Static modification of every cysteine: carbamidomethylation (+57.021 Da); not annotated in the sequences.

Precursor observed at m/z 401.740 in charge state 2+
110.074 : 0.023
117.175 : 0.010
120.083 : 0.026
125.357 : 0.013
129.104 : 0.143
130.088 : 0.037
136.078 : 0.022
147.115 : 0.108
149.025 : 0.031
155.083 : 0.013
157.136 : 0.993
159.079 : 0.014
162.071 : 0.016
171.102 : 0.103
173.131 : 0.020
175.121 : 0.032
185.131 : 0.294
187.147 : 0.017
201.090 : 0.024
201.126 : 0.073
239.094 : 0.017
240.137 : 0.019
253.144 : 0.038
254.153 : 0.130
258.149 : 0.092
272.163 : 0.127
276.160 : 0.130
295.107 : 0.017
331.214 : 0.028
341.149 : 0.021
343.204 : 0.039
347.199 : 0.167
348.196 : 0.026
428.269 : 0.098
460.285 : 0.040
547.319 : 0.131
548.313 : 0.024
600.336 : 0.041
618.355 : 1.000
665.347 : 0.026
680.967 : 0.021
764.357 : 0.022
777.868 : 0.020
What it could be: {"AIASIAEK": "confident, 99%"}
PTMs: none
Elemental formula: C35H63N9O12
Calculated mass: 801.4596 Da
Intensity explained: 83%
Bonds covered: 6 of 7
Annotated peaks: 147.115 [y(1)]; 276.160 [y(2)]; 347.199 [y(3)]; 460.285 [y(4)]; 547.319 [y(5)]; 618.355 [y(6)]; 185.131 [b(2)]; 343.204 [b(4)]; 129.104 [y(1)-H2O]; 130.088 [y(1)-NH3]; 258.149 [y(2)-H2O]; 157.136 [a(2)]; 159.079 [internal AS]; 173.131 [internal SI-CO]; 201.090 [internal AE]; 201.126 [internal SI]; 254.153 [internal IAS-H2O]; 272.163 [internal IAS]

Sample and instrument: The specimen is from Homo sapiens. Digestion was done with trypsin. Fragmented by HCD.